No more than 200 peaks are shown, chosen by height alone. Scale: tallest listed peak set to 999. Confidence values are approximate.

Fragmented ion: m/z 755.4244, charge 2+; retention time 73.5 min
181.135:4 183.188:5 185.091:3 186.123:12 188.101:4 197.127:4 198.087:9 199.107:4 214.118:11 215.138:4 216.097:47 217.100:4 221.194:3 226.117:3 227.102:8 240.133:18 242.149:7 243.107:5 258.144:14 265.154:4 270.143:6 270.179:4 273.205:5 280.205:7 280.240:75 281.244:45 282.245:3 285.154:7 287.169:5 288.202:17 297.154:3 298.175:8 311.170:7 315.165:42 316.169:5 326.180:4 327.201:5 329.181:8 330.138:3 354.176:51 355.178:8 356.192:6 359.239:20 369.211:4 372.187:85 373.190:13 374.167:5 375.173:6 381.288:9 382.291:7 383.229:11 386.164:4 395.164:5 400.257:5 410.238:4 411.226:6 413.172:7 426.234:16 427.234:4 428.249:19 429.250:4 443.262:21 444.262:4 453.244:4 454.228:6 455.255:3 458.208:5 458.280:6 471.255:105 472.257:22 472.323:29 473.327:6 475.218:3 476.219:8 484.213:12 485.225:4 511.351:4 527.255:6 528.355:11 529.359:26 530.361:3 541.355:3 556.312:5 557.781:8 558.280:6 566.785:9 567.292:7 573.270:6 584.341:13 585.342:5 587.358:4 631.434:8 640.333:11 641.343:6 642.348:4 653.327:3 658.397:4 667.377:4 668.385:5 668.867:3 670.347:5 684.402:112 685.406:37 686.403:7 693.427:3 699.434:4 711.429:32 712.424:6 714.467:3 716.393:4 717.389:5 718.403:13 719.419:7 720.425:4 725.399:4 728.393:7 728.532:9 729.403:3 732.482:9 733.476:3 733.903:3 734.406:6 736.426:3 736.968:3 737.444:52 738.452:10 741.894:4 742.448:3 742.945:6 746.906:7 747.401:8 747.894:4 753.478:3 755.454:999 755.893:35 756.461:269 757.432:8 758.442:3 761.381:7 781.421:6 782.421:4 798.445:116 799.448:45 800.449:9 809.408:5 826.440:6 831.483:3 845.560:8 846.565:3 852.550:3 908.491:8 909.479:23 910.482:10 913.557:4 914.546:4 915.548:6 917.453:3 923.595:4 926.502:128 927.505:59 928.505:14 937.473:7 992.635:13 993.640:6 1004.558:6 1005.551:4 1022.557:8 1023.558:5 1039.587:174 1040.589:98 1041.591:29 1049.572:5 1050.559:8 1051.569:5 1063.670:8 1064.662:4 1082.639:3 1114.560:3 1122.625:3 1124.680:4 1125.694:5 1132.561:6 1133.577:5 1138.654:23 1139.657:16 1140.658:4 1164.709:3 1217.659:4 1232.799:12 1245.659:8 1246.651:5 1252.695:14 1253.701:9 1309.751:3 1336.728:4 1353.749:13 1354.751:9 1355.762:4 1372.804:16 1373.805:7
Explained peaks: y9 (1039.587), y8 (926.502), y7 (798.445), y6 (684.402), b4 (471.255), y9 iso1 (1040.589), b3 (372.187), y8 iso1 (927.505), b3-H2O (354.176), internal TN (216.097), y7 iso1 (799.448), internal TNV (315.165), y6 iso1 (685.406), y9 iso2 (1041.591), y4 (472.323), y10 (1138.654), y8-NH3 (909.479), b4 iso1 (472.257), a4 (443.262), y3 (359.239), internal TNVL (428.249), b2-H2O (240.133), y2 (288.202), y10 iso1 (1139.657), y8 iso2 (928.505), b2 (258.144), y11 (1252.695), y12 (1353.749), b5 (584.341), b3 iso1 (373.190), internal NV-CO (186.123), internal NV (214.118), y8-NH3 iso1 (910.482), y7 iso2 (800.449), internal TN-H2O (198.087), y12 iso1 (1354.751), y11 iso1 (1253.701), prec-NH3^2 iso1 (747.401), b3-H2O iso1 (355.178), y9-NH3 (1022.557), y8-H2O (908.491), internal LQ (242.149), prec-NH3^2 (746.906), y6 iso2 (686.403), y4 iso1 (473.327), b7 (826.440), b4-NH3 (454.228), internal LQN (356.192), y7-NH3 (781.421), internal NVL (327.201), b5 iso1 (585.342), internal QN (243.107), b7-NH3 (809.408), y9-NH3 iso1 (1023.558), internal TNV iso1 (316.169), y12-NH3 (1336.728), a4 iso1 (444.262), y7-NH3 iso1 (782.421), y12 iso2 (1355.762), b4-H2O (453.244), y10 iso2 (1140.658), internal TN iso1 (217.100), y6-NH3 (667.377), internal TNVL iso1 (429.250), internal TN-CO (188.101), internal TNV-H2O (297.154), y12-NH3^2 (668.867)
Possible peptides:
  [+43.0058]-ITNVLQNPDLALR (0.99)
Mods: carbamylation on the N-terminus
Chemical formula: C65H112N20O21
Bonds covered: 10 of 12
Protein match: Clathrin heavy chain 1 (CLTC, Q00610)
Position in protein: 338-350
Order taken from the database: P8-D9, L12-R13

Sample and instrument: Organism(s): Homo sapiens. The sample: strain: BT-474; material: cultured breast cancer cells; extract: full proteome, hydrophilic strong anion exchange fractionation; fraction: 5. The technique used to fragment the peptides was HCD.